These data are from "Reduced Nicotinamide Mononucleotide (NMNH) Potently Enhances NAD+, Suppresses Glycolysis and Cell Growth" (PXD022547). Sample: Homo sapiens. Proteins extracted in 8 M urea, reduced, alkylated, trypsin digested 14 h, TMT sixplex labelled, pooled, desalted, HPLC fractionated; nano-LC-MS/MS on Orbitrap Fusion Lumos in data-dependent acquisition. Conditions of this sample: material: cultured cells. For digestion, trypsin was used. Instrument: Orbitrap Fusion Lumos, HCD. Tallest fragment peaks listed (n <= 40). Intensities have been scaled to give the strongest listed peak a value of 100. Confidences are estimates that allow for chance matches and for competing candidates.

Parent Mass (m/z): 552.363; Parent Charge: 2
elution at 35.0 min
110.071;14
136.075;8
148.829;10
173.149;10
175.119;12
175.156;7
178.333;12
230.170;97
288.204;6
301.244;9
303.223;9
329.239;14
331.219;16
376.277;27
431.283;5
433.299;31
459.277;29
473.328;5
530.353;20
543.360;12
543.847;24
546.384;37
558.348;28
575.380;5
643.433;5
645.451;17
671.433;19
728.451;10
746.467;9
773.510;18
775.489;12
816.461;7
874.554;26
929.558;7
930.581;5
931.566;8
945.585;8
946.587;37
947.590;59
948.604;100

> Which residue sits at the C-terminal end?
Lysine, written K.

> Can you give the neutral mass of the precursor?
With 1.00728 as the proton mass, (m/z − 1.00728) × 2 = 1102.711 Da.

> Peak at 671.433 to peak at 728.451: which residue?
Gap 57.018: glycine (G), residue mass 57.021.

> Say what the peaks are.
230.170	whole tag
546.384	y3+
433.299	y2+
558.348	b4+
376.277	y1+
543.847	precursor-NH3++
530.353	a4+
671.433	b5+
773.510	y6+
331.219	b1+
543.360	precursor-H2O++
728.451	b6+
303.223	a1+
643.433	a5+
473.328	a3+

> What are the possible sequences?
(+229.16)-TVAGIGK(+229.16)
Probability correct: 0.85

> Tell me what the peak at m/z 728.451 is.
At m/z 728.451: b6+, corresponding to the first 6 residues (TVAGIG), charge 1+.

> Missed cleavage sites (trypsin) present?
No.

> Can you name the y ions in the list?
y1, y2, y3 and y6.